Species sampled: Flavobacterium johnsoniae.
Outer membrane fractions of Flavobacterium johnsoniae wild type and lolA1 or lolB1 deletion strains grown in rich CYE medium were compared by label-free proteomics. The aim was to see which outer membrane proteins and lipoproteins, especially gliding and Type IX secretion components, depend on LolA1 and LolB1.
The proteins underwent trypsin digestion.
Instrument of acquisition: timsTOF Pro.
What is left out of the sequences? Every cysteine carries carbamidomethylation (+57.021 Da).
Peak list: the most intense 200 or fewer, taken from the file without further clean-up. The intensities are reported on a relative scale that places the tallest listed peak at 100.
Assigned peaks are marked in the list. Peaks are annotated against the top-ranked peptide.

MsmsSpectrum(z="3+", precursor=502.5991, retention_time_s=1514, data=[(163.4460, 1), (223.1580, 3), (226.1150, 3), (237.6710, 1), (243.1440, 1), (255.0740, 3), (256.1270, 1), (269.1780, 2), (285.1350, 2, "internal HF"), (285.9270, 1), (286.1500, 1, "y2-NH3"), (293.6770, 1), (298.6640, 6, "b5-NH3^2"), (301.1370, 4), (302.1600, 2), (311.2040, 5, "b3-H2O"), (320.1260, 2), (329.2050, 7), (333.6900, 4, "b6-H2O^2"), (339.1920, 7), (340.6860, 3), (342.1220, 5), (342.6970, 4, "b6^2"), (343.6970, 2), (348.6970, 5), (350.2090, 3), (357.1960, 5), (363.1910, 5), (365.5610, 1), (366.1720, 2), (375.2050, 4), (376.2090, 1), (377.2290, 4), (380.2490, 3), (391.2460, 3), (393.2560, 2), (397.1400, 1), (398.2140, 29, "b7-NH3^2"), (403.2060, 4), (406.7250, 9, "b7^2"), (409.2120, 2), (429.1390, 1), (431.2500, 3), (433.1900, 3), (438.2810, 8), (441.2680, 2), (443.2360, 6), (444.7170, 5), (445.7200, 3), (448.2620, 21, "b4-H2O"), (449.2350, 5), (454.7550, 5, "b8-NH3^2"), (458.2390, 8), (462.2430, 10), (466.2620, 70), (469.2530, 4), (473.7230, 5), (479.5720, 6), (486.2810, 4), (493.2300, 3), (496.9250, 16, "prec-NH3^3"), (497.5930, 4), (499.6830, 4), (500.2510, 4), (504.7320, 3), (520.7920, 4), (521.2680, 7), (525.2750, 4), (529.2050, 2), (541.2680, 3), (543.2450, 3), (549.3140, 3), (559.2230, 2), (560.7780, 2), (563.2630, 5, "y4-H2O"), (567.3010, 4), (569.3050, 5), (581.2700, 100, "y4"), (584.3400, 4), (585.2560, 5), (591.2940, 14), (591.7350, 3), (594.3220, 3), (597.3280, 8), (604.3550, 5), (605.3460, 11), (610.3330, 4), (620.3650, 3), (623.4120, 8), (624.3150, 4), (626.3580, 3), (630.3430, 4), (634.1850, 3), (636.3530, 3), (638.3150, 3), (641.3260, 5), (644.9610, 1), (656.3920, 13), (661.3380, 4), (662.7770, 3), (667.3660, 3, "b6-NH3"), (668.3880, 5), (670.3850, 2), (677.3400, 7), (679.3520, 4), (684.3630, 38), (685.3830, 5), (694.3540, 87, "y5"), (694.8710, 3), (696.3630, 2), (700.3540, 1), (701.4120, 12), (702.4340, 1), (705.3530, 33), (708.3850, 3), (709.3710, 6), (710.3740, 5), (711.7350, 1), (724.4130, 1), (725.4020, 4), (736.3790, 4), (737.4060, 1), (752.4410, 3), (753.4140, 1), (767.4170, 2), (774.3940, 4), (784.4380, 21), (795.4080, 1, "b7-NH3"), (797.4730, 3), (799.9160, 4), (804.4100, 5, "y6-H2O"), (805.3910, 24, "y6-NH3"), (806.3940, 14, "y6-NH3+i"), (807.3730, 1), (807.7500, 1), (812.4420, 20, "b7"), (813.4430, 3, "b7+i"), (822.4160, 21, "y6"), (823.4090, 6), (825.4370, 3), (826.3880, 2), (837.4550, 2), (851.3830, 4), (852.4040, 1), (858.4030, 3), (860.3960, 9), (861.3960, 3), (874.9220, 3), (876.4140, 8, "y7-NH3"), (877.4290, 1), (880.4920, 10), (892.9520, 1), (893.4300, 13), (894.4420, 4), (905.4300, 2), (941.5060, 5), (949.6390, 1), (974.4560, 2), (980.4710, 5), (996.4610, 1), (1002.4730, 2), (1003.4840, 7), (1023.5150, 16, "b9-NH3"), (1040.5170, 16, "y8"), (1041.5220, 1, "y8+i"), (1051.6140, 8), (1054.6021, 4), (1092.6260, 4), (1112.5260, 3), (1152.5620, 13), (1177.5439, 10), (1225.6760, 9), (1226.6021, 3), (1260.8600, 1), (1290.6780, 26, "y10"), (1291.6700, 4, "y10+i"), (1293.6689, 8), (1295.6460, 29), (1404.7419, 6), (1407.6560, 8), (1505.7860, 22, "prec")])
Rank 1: SKLHFAQLDYQR
Estimated confidence: 0.99
Modifications: none
Monoisotopic mass: 1504.7787 Da
Share of listed intensity explained: 38%
Bonds covered: 5 of 11
Protein match: Membrane fusion protein, cobalt-zinc-cadmium efflux system (SAMN05444388_1254, A0A1M6Y228)
Protein's organism: Flavobacterium johnsoniae
Neutral mass: 1504.775 Da